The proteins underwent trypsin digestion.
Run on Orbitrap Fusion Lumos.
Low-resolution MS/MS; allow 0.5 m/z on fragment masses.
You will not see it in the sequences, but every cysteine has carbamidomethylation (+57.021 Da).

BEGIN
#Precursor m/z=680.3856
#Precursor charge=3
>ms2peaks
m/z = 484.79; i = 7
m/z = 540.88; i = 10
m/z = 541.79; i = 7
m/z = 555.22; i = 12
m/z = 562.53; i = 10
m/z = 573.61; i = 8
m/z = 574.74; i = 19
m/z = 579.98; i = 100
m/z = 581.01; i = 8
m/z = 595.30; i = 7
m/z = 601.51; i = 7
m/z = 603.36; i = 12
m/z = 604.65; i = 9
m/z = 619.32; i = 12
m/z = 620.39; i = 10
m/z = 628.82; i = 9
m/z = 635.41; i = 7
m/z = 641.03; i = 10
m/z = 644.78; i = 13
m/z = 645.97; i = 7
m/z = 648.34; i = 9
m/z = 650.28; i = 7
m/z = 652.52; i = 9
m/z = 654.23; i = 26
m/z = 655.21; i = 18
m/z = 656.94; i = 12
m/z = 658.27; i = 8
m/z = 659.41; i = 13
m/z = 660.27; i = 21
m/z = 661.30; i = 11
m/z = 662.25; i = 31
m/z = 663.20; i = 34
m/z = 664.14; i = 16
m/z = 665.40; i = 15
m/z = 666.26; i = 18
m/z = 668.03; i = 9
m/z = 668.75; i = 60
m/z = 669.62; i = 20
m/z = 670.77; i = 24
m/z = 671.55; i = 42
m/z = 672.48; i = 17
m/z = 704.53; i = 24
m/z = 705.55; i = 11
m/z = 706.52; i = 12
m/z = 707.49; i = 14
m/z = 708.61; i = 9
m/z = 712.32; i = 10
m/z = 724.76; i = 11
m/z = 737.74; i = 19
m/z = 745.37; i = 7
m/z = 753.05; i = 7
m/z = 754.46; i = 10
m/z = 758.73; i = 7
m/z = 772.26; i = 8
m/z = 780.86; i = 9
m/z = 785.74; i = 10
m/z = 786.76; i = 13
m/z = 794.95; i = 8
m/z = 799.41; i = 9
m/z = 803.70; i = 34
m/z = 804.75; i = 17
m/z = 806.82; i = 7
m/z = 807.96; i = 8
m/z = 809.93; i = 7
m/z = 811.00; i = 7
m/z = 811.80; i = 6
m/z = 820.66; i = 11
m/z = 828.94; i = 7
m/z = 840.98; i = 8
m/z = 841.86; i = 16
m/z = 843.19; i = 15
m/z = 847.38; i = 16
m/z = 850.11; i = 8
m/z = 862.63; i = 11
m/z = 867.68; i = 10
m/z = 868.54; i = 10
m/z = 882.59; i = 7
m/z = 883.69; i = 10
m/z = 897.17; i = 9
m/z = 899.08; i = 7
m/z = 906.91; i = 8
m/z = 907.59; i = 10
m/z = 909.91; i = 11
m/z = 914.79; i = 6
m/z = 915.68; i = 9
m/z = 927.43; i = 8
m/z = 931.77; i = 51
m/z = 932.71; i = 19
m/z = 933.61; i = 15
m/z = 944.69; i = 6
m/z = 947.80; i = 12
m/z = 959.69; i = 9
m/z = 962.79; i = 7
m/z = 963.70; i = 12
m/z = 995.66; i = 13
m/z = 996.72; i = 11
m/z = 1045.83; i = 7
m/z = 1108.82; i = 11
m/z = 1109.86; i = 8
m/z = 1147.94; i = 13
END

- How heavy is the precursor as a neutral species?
  2038.135 Da, where the mass equals 3 times (m/z − 1.00728).

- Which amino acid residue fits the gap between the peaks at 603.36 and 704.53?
  That is a gap of 101.17, so it matches threonine (T) (residue mass 101.05).

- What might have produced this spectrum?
  #1 LLKPGADDNAIQVTTLELK (0.95)

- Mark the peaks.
  b13++ (668.75); y8+ (931.77); y7+ (803.70); y6+ (704.53); y8+ M+1 (932.71); y7+ M+1 (804.75); y16++ (843.19); b10+ (995.66); b11++ (555.22); y18++ (963.70); y5+ (603.36); b11+ (1108.82); y6+ M+1 (705.55); b6-H2O+ (562.53); b11+ M+1 (1109.86)

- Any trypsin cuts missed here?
  No site was missed.